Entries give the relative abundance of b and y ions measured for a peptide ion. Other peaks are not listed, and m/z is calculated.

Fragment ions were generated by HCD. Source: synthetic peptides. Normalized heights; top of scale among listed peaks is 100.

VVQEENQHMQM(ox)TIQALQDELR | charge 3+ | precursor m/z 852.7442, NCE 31
175.12 | 27.0 = y1+
199.14 | 42.0 = b2+
288.20 | 27.0 = y2+
327.20 | 18.0 = b3+
417.25 | 27.0 = y3+
456.25 | 5.0 = b4+
532.27 | 24.0 = y4+
585.29 | 3.0 = b5+
660.33 | 37.0 = y5+
685.79 | 6.0 = b11++
699.33 | 3.0 = b6+
736.32 | 4.0 = b12++
773.42 | 47.0 = y6+
844.45 | 78.0 = y7+
865.42 | 11.0 = y14++
964.45 | 5.0 = b8+
972.51 | 100.0 = y8+
986.47 | 5.0 = y16++
1050.99 | 6.0 = y17++
1085.59 | 18.0 = y9+
1095.49 | 6.0 = b9+
1115.52 | 11.0 = y18++
1179.54 | 9.0 = y19++
1186.64 | 19.0 = y10+
1223.55 | 6.0 = b10+
1333.68 | 5.0 = y11+
1370.58 | 4.0 = b11+
1461.74 | 8.0 = y12+
1471.63 | 3.0 = b12+
1592.78 | 4.0 = y13+

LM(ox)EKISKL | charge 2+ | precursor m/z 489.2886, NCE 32
132.10 | 34.7 = y1+
260.20 | 23.5 = y2+
261.13 | 36.7 = b2+
347.23 | 27.5 = y3+
390.17 | 12.2 = b3+
423.74 | 32.6 = b7++
432.75 | 100.0 = y7++
460.31 | 21.4 = y4+
518.26 | 27.5 = b4+
588.41 | 20.4 = y5+
631.35 | 22.4 = b5+
717.45 | 72.5 = y6+
718.38 | 13.3 = b6+
846.48 | 11.2 = b7+
864.49 | 50.0 = y7+

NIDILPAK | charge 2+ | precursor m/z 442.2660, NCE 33
147.11 | 24.0 = y1+
218.15 | 9.0 = y2+
228.13 | 9.0 = b2+
315.20 | 100.0 = y3+
343.16 | 5.0 = b3+
428.29 | 17.0 = y4+
456.25 | 1.0 = b4+
541.37 | 8.0 = y5+
656.40 | 36.0 = y6+
666.38 | 3.0 = b6+
769.48 | 2.0 = y7+

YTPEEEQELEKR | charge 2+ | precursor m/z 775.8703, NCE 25
175.12 | 1.0 = y1+
265.12 | 5.0 = b2+
303.21 | 3.0 = y2+
643.81 | 100.0 = y10++
694.34 | 6.0 = y11++
802.44 | 2.0 = y6+
931.48 | 2.0 = y7+
1060.53 | 2.0 = y8+
1286.62 | 8.0 = y10+

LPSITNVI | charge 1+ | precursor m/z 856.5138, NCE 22
211.14 | 2.0 = b2+
298.18 | 5.0 = b3+
411.26 | 13.0 = b4+
446.26 | 5.0 = y4+
512.31 | 15.0 = b5+
559.34 | 3.0 = y5+
626.35 | 20.0 = b6+
646.38 | 2.0 = y6+
725.42 | 100.0 = b7+
743.43 | 10.0 = y7+

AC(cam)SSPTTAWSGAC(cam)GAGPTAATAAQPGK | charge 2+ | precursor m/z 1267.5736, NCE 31
147.11 | 4.0 = y1+
204.13 | 9.0 = y2+
301.19 | 100.0 = y3+
319.11 | 4.0 = b3+
429.25 | 9.0 = y4+
500.28 | 7.0 = y5+
571.32 | 9.0 = y6+
672.37 | 20.0 = y7+
743.40 | 8.0 = y8+
962.40 | 7.0 = b9+
1012.54 | 20.0 = y11+
1065.01 | 8.0 = y23++
1069.56 | 41.0 = y12+
1197.62 | 21.0 = y14+
1357.65 | 19.0 = y15+
1428.69 | 7.0 = y16+
1485.71 | 23.0 = y17+
1572.74 | 35.0 = y18+
1758.82 | 22.0 = y19+
1829.86 | 8.0 = y20+

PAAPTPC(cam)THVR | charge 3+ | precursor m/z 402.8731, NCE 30
169.10 | 58.0 = b2+
175.12 | 11.0 = y1+
206.13 | 3.0 = y3++
240.13 | 33.0 = b3+
256.65 | 2.0 = y4++
274.19 | 8.0 = y2+
336.67 | 4.0 = y5++
337.19 | 3.0 = b4+
385.19 | 80.0 = y6++
411.25 | 14.0 = y3+
435.72 | 13.0 = y7++
438.23 | 12.0 = b5+
484.24 | 14.0 = y8++
512.29 | 27.0 = y4+
519.76 | 7.0 = y9++
672.32 | 28.0 = y5+
769.38 | 100.0 = y6+
870.43 | 17.0 = y7+
967.48 | 8.0 = y8+

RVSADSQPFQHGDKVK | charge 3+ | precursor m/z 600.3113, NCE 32
147.11 | 40.5 = y1+
246.18 | 9.5 = y2+
308.66 | 4.8 = b6++
342.20 | 9.5 = y6++
343.21 | 4.8 = b3+
372.69 | 4.8 = b7++
374.28 | 11.9 = y3+
414.25 | 7.1 = b4+
421.21 | 4.8 = b8++
479.76 | 4.8 = y8++
494.75 | 4.8 = b9++
528.29 | 45.2 = y9++
529.27 | 59.5 = b5+
546.32 | 16.7 = y5+
616.30 | 26.2 = b6+
627.30 | 11.9 = b11++
635.83 | 7.1 = y11++
655.82 | 4.8 = b12++
683.38 | 33.3 = y6+
713.33 | 28.6 = b13++
744.36 | 100.0 = b7+
772.38 | 4.8 = y14++
777.38 | 31.0 = b14++
811.44 | 14.3 = y7+
826.91 | 19.0 = b15++
958.51 | 9.5 = y8+
988.48 | 11.9 = b9+
1055.56 | 40.5 = y9+
1116.54 | 14.3 = b10+
1253.60 | 2.4 = b11+

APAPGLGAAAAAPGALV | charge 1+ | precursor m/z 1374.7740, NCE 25
456.28 | 11.0 = y5+
507.29 | 2.0 = b6+
527.32 | 4.0 = y6+
564.31 | 4.0 = b7+
635.35 | 9.0 = b8+
706.39 | 15.0 = b9+
740.43 | 1.0 = y9+
777.43 | 21.0 = b10+
848.46 | 35.0 = b11+
868.49 | 3.0 = y11+
919.50 | 100.0 = b12+
1016.55 | 2.0 = b13+
1073.57 | 2.0 = b14+
1135.65 | 20.0 = y14+
1144.61 | 9.0 = b15+
1206.68 | 5.0 = y15+
1257.69 | 10.0 = b16+
1303.74 | 1.0 = y16+